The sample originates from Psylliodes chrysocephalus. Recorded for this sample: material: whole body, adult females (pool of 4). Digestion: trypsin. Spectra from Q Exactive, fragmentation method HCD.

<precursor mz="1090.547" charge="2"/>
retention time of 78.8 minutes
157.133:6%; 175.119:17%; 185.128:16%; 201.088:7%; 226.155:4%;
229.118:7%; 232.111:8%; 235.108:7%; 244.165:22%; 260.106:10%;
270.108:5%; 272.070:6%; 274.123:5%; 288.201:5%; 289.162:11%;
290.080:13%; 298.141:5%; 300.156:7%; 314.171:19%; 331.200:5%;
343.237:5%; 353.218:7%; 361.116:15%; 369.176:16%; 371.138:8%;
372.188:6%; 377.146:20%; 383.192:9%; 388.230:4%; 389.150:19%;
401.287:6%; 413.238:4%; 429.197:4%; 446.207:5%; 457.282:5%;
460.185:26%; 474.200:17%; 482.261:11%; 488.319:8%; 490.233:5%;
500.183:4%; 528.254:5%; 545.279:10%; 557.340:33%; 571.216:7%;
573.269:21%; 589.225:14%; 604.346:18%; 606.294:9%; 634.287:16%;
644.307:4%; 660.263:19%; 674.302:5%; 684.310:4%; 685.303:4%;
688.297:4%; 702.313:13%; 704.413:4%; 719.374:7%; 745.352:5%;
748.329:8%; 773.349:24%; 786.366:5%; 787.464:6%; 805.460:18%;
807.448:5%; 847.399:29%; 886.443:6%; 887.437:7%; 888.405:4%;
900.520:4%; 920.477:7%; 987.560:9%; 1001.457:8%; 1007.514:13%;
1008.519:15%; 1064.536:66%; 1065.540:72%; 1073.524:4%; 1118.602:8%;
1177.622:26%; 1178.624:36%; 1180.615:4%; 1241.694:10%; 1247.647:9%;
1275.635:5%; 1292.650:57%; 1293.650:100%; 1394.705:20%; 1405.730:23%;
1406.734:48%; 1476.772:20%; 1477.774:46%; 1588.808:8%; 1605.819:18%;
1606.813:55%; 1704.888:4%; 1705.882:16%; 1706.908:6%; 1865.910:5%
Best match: SGELGENVFEMSLSQALVGGR
Match confidence: 50%
Observed mass: 2179.079 Da
Matched peaks: 1394.705 [y(13)] | 175.119 [y(1)] | 369.176 [b(4)-H2O] | 289.162 [y(3)] | 987.560 [y(10)] | 1247.647 [y(12)] | 1118.602 [y(11)] | 786.366 [b(8)] | 388.230 [y(4)] | 900.520 [y(9)]